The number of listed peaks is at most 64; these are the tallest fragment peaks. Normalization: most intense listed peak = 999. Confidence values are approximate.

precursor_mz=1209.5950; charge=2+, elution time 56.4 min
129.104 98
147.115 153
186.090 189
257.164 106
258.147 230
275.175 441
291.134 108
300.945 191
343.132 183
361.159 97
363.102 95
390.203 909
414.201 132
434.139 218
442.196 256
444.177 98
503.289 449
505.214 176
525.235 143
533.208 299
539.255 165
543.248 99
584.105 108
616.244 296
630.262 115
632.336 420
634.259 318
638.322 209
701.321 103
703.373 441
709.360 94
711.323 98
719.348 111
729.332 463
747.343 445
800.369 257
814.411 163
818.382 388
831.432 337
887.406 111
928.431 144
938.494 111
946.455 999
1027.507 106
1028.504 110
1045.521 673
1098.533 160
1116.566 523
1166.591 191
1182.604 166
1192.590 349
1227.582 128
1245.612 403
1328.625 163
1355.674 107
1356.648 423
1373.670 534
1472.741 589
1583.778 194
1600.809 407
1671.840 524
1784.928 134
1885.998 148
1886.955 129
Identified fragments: 129.10 (y1-18) | 147.12 (y1) | 257.16 (y2-18) | 258.15 (y2-17) | 275.18 (y2) | 361.16 (internal C[+57.0215]VT) | 363.10 (internal SDC[+57.0215]) | 390.20 (y3) | 414.20 (internal AVDQ) | 434.14 (b4) | 444.18 (internal DQAE) | 503.29 (y4) | 505.21 (a5) | 533.21 (b5) | 616.24 (b6-18) | 632.34 (y5) | 634.26 (b6) | 703.37 (y6) | 719.35 (a7) | 729.33 (b7-18) | 747.34 (b7) | 800.37 (b8-18) | 814.41 (y7-17) | 818.38 (b8) | 831.43 (y7) | 928.43 (b9-18) | 946.46 (y8) | 1027.51 (b10-18) | 1028.50 (y9-17) | 1045.52 (y9) | 1116.57 (y10) | 1245.61 (y11) | 1356.65 (y12-17) | 1373.67 (y12) | 1472.74 (y13) | 1583.78 (y14-17) | 1600.81 (y14) | 1671.84 (y15) | 1784.93 (y16)
Assignment: ASDC[+57.0215]VTLAQVQEAVDQAEIDQK
Probability correct: 99%
Theoretical neutral mass: 2417.1380 Da
Cleavages seen: 18 of 21
Source protein: tRNA pseudouridine synthase B (truB, A0AAW9K0R4)
Position in protein: 209-230
Observed mass: 2417.175 Da

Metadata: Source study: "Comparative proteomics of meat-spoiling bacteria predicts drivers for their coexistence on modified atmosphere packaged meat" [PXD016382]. Sample conditions: material: bacterial cells; medium: meat simulation medium; time: exponential growth phase. Peptides were produced with trypsin as the protease. These are HCD spectra acquired on Q Exactive HF-X.